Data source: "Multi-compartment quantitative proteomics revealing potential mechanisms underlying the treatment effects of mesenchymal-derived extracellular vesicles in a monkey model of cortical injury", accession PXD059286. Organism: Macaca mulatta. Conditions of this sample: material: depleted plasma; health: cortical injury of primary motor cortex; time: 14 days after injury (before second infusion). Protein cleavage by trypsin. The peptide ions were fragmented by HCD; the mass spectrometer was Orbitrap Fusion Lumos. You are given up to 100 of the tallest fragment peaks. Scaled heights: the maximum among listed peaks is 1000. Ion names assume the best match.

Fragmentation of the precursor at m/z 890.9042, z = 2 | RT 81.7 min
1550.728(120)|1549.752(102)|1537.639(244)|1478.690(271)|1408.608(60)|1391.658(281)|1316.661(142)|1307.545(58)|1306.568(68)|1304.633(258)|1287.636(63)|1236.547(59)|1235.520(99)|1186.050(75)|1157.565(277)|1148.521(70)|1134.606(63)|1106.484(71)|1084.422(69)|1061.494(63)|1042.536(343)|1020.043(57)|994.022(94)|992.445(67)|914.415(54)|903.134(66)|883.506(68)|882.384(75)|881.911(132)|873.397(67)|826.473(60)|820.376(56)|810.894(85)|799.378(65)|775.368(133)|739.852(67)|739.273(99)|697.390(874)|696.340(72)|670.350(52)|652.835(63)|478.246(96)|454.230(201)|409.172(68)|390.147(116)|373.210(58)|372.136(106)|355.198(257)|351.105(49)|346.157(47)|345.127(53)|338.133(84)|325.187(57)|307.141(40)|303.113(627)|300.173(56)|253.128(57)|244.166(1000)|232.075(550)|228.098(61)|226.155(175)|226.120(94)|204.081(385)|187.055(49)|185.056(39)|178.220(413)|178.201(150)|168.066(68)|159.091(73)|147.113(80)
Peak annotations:
mz,ion
147.11,y1
244.17,y2
373.21,y3
697.39,y6
1042.54,y9
1157.57,y10
1304.63,y11
1391.66,y12
696.34,y12 2+
1478.69,y13
739.85,y13 2+
1549.75,y14
775.37,y14 2+
810.89,y15 2+
232.08,b2
303.11,b3
390.15,b4
739.27,b7
1084.42,b10
1408.61,b13
1537.64,b14
226.16,y2-H2O
355.20,y3-H2O
372.14,b4-H2O
204.08,a2
882.38,prec-NH3 2+
226.12,internal PQ
325.19,internal PQV
346.16,internal C(cam)GK
454.23,internal PQVE
Top hit: C(cam)AASSFDC(cam)GKPQVEPK (prob. 99%)
Calculated mass: 1779.7920 Da; Backbone bonds with an ion: 11 of 15; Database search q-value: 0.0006; Protein: Plasminogen (PLG, P12545); Peptide ends: one end was not made by the enzyme; Order not fixed by the main ion series: C8-K10, P11-V13